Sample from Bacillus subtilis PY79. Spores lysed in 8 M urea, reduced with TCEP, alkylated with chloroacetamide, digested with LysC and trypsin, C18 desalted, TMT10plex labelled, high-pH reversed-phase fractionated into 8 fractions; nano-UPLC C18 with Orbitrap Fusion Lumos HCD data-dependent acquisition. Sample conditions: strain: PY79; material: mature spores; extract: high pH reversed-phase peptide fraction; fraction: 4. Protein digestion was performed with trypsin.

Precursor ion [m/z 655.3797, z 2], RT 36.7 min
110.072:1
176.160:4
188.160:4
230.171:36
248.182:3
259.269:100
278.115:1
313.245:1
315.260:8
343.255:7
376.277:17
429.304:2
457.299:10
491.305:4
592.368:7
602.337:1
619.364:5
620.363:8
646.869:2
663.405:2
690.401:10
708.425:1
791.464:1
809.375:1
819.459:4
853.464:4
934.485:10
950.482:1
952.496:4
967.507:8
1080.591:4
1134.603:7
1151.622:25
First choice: [TMT6plex]-LNYAQDK[TMT6plex]
Conf.: 99%
Modifications: a TMT 6/10/11-plex tag on the N-terminus and a TMT 6/10/11-plex tag on K7
Molecular formula: C53[13C]8H98N12[15N]2O17
Theoretical neutral mass: 1308.7443 Da
Error: +0.4 ppm
Intensity explained: 48%
Cleavages seen: 6 of 6
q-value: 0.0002
Protein's organism: Bacillus subtilis
Neutral mass: 1308.745 Da
Ions assigned:
110.072:1 = ?
176.160:4 = ?
188.160:4 = ?
230.171:36 = whole tag
248.182:3 = ?
259.269:100 = ?
278.115:1 = ?
313.245:1 = ?
315.260:8 = a1
343.255:7 = b1
376.277:17 = y1
429.304:2 = a2
457.299:10 = b2
491.305:4 = y2
592.368:7 = a3
602.337:1 = y3-NH3
619.364:5 = y3
620.363:8 = b3
646.869:2 = p-NH3^2
663.405:2 = ?
690.401:10 = y4
708.425:1 = ?
791.464:1 = a5
809.375:1 = ?
819.459:4 = b5
853.464:4 = y5
934.485:10 = b6
950.482:1 = y6-NH3
952.496:4 = ?
967.507:8 = y6
1080.591:4 = ?
1134.603:7 = ?
1151.622:25 = ?